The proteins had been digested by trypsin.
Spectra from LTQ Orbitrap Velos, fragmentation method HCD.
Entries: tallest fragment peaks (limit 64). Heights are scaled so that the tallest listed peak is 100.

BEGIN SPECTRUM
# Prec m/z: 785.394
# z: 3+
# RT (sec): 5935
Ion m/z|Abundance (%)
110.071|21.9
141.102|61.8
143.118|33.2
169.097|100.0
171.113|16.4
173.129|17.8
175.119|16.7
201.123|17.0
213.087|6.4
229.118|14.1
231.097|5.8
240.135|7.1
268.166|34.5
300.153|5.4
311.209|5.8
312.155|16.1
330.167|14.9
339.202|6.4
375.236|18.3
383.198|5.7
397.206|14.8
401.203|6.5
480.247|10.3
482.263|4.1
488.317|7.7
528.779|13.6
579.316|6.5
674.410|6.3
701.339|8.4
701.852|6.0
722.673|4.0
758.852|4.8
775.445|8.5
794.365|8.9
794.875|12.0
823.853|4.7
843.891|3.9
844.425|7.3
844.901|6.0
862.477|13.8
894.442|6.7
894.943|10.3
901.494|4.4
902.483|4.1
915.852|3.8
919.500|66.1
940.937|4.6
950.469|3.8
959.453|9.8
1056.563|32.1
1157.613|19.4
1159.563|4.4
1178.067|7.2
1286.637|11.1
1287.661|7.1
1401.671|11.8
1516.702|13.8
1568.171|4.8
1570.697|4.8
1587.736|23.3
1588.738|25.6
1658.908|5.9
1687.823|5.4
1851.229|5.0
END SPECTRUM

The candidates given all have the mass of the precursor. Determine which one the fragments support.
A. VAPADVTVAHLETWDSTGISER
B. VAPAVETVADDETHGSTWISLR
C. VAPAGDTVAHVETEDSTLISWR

The answer is B.

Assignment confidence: very strong, 99%
Fragment ions: {"imm. H": 110.071, "int. AP-CO": 141.102, "a(2)+": 143.118, "int. AP": 169.097, "b(2)+": 171.113, "int. TV-CO": 173.129, "y(1)+": 175.119, "int. TV": 201.123, "int. ET-H2O": 213.087, "int. VE": 229.118, "int. ET": 231.097, "int. APA": 240.135, "b(3)+": 268.166, "int. AVE": 300.153, "a(4)+": 311.209, "int. VET-H2O": 312.155, "int. VET": 330.167, "b(4)+": 339.202, "y(3)+": 375.236, "int. PAVE": 397.206, "int. AVET": 401.203, "y(4)+": 488.317, "y(9)++": 528.779, "y(10)++": 579.316, "y(5)+": 674.410, "y(12)++": 701.339, "y(13)++": 758.852, "y(6)+": 775.445, "y(14)++": 794.365, "y(15)++": 843.891, "y(7)+": 862.477, "y(16)++": 894.442, "y(16)++ isotope": 894.943, "y(8)-H2O+": 901.494, "y(8)-NH3+": 902.483, "y(8)+": 919.500, "y(9)+": 1056.563, "y(10)+": 1157.613, "y(11)+": 1286.637, "y(12)+": 1401.671, "y(13)+": 1516.702, "y(14)-NH3+": 1570.697, "y(14)+": 1587.736, "y(14)+ isotope": 1588.738}